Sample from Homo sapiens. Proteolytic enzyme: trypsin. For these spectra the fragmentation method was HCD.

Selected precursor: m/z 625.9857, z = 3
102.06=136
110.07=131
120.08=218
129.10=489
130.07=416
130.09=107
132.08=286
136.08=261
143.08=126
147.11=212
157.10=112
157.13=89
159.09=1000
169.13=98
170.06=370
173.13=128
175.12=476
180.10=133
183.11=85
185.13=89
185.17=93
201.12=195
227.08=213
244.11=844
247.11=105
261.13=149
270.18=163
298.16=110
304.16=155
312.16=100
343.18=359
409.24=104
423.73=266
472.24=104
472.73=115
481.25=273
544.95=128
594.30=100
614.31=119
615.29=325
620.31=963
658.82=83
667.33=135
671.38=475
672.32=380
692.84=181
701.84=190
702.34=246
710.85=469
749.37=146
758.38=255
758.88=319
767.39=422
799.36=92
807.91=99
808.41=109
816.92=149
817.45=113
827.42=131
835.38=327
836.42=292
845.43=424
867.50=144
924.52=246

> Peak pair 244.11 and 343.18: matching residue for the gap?
Delta = 99.07; match: valine (V) (residue mass 99.07).

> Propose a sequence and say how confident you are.
WGVISASVDDRTREER
Certainty: 0.99

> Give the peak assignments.
ion	m/z
E immonium	102.06
int. GV-CO	129.10
int. GV	157.10
W immonium	159.09
int. IS-CO	173.13
y1	175.12
int. IS-H2O	183.11
int. IS	201.12
b2	244.11
int. GVI	270.18
y2	304.16
b3	343.18
y6^2+	423.73
y7-H2O^2+	472.24
y7-NH3^2+	472.73
y7^2+	481.25
y14^3+	544.95
parent-NH3^3+	620.31
y11-NH3^2+	658.82
y11^2+	667.33
y12-H2O^2+	701.84
y12-NH3^2+	702.34
y12^2+	710.85
y13-H2O^2+	758.38
y13-NH3^2+	758.88
y13^2+	767.39
y14-H2O^2+	807.91
y14-NH3^2+	808.41
y14^2+	816.92
y15-H2O^2+	836.42
y15^2+	845.43